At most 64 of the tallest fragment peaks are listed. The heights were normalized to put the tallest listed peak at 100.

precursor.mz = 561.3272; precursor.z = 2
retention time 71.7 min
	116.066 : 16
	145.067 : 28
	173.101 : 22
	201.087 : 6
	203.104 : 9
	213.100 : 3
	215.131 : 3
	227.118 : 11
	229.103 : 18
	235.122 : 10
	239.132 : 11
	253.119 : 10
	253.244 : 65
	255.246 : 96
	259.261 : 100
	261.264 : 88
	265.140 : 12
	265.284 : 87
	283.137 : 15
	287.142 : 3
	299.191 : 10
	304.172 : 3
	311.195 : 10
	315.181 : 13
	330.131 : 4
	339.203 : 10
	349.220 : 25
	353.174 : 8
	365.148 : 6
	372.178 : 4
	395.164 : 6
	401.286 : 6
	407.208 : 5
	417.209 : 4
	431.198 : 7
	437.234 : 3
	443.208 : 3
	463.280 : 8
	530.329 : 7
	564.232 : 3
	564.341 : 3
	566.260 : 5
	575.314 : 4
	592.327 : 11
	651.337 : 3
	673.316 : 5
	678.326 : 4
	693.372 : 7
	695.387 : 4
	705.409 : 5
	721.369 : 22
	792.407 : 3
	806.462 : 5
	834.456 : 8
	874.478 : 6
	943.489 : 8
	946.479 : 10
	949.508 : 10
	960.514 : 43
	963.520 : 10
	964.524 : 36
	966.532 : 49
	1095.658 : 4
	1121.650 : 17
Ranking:
  [TMTpro]-ASEELLR	0.80
Ions assigned:
721.37,b4
1121.65,parent
592.33,b3
463.28,b2
834.46,b5
530.33,y4
693.37,a4
401.29,y3
806.46,a5

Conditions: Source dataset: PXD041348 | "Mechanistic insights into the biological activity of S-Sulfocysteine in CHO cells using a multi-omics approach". The sample was taken from Cricetulus griseus. Proteins were cut into peptides with trypsin. Acquisition was done on timsTOF Pro.